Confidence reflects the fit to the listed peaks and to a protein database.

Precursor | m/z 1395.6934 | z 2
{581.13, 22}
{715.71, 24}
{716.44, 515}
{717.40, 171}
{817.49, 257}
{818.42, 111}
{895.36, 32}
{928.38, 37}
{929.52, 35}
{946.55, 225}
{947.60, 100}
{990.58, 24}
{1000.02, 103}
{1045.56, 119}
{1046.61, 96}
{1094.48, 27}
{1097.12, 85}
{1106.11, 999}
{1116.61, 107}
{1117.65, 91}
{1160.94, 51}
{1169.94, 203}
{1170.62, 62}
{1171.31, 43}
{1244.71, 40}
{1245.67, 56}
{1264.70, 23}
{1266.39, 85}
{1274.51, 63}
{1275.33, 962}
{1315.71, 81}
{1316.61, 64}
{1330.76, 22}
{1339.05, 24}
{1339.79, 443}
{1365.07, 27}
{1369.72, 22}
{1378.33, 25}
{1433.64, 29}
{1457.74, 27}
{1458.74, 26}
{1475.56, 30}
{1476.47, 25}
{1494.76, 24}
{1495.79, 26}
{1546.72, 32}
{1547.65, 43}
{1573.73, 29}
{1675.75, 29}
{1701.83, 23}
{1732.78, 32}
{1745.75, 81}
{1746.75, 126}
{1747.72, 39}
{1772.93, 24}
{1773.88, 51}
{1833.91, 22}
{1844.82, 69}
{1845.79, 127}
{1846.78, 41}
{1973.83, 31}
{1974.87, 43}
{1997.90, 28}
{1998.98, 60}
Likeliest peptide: [Acetyl]-AEPLQPDPGAAEDAAAQAVETPGWK[TMT6plex] - high
Formula: C120[13C]4H189N30[15N]O42 | Theoretical neutral mass: 2789.3711 Da | Intensity explained: 38% | Backbone bonds with an ion: 11 of 24 | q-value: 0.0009 | Taxon: Homo sapiens
Annotation:
- y4+, 716.44
- y4+ 13C, 717.40
- y5+, 817.49
- y5+ 13C, 818.42
- y6+, 946.55
- y6+ 13C, 947.60
- y7+, 1045.56
- y7+ 13C, 1046.61
- y8+, 1116.61
- y8+ 13C, 1117.65
- y21++, 1169.94
- y9+, 1244.71
- y10+, 1315.71
- y11-NH3+, 1369.72
- b15+, 1475.56
- b15+ 13C, 1476.47
- b16+, 1546.72
- y14+, 1701.83
- b18+, 1745.75
- y15+, 1772.93
- b19+, 1844.82
- b20+, 1973.83
- b20+ 13C, 1974.87
- y18+, 1997.90

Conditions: This sample is of Homo sapiens origin. Recorded for this sample: material: bronchoalveolar lavage fluid supernatant; mixed groups: active TB pretreatment and end of treatment in one TMT set; extract: albumin and IgG depleted, C18 StageTip fractionated peptides; fraction: fraction 2. The peptides come from proteins digested with trypsin. The instrument was Orbitrap Fusion Lumos, and the fragmentation method was CID. The fragment scans are low resolution (about ±0.5 m/z).